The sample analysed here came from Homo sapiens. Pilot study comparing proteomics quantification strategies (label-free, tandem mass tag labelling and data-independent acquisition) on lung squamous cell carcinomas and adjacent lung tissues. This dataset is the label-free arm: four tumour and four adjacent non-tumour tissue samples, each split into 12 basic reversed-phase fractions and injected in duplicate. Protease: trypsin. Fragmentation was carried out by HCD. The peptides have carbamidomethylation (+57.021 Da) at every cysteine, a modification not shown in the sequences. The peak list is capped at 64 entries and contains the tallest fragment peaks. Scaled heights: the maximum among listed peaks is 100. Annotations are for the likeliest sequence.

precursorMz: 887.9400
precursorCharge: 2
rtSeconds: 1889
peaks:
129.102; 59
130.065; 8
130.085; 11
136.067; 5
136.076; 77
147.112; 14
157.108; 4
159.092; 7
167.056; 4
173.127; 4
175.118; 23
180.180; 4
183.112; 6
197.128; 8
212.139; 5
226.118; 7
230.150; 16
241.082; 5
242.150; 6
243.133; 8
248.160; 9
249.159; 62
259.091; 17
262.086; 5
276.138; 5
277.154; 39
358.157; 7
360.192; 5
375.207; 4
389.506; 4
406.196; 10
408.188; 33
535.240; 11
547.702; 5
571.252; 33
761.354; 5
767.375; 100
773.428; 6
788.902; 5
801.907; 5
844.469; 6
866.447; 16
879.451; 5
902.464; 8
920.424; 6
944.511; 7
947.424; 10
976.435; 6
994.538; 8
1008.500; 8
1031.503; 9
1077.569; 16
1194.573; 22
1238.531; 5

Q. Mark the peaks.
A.
147.112  y1
248.160  y2
408.188  y3
571.252  y4
767.375  y6
866.447  y7
994.538  y8
277.154  b2
406.196  b3
535.240  b4
1008.500  b8
129.102  y1-18
130.085  y1-17
230.150  y2-18
1077.569  y9-64
944.511  b8-64
249.159  a2
197.128  int. VP
241.082  int. EE-18
243.133  int. LE
259.091  int. EE
262.086  int. CT
276.138  int. M(ox)K
360.192  int. PVY
375.207  int. VM(ox)K
136.076  immonium Y

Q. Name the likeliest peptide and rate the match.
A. YLEEVM(ox)KVPVYCTK [almost certain]

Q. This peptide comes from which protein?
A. Phosphoacetylglucosamine mutase (PGM3, O95394), residues 337 to 350.

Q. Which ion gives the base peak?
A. The signal at m/z 767.375 corresponds to y6, namely the last 6 residues (PVYCTK), charge 1+.

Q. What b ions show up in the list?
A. b2, b3, b4 and b8.